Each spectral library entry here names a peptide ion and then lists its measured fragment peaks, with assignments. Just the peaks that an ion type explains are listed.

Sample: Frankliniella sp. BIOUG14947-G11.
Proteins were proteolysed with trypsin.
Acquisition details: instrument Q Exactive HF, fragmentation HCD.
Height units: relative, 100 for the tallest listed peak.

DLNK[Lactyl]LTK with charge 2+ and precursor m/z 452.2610
mz 129.102 intensity 13 y1-H2O
mz 147.113 intensity 17 y1
mz 201.123 intensity 100 a2
mz 229.118 intensity 10 b2
mz 248.160 intensity 11 y2
mz 314.208 intensity 5 internal K[Lactyl]L
mz 315.166 intensity 19 a3
mz 361.243 intensity 7 y3
mz 428.249 intensity 7 internal LNK[Lactyl]
mz 543.277 intensity 6 b4
mz 561.359 intensity 12 y4
mz 657.395 intensity 4 y5-H2O
mz 658.377 intensity 14 y5-NH3
mz 675.403 intensity 56 y5
Reliability: highly likely, 90%